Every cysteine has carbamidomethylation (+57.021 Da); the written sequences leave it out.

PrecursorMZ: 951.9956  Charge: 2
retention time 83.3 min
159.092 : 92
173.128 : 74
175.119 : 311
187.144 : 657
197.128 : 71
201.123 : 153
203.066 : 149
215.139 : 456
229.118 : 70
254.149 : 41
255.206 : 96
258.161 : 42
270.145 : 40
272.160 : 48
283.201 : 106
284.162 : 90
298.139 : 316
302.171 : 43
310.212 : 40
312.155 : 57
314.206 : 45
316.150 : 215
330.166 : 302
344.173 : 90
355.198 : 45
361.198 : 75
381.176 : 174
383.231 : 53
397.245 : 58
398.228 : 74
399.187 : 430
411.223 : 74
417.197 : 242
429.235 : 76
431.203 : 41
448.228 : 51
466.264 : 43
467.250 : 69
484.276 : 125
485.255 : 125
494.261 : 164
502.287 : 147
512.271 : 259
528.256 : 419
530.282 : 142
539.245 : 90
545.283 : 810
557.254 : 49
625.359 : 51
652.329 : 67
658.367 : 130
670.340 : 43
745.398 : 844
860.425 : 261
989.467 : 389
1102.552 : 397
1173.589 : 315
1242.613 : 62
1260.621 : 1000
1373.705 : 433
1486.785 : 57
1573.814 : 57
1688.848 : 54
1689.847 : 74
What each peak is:
ion	m/z
y1 +R	175.12
y2 +W	361.20
y3 +S	448.23
y4 +P	545.28
y5 +L	658.37
y6 +S	745.40
y7 +D	860.43
y8 +E	989.47
y9 +I	1102.55
y10 +A	1173.59
y11 +S	1260.62
y12 +I	1373.71
y13 +L	1486.79
y14 +S	1573.81
y15 +D	1688.85
b2 +TL	215.14
b3 +D	330.17
b4 +S	417.20
b5 +L	530.28
y2-NH3	344.17
y3-NH3	431.20
y4-NH3	528.26
y11-H2O	1242.61
b2-H2O	197.13
b3-H2O	312.16
b4-H2O	399.19
b5-H2O	512.27
b6-H2O	625.36
a2	187.14
a3	302.17
a5	502.29
int. SL-CO	173.13
int. SL	201.12
int. DS	203.07
int. LD	229.12
int. ISA-H2O	254.15
int. ISA	272.16
int. LDS-H2O	298.14
int. SLI	314.21
int. LDS	316.15
int. LDSL	429.24
imm(W)	159.09
y15 isotope	1689.85
Top candidate: TLDSLISAIEDSLPSWR
Probability correct: 99%
Alternatives: none close
Chemical formula: C84H135N21O29; Precursor mass error: +1.7 ppm; Share of listed intensity explained: 86%; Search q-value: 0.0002; Measured neutral mass: 1901.977 Da; Order not fixed by the main ion series: T1-L2

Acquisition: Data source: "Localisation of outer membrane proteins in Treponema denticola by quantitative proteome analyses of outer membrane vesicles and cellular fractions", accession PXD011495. Organism of origin: Treponema denticola ATCC 35405. Sample details: strain: ATCC 35405. enzyme=trypsin. Instrument for these spectra: Q Exactive.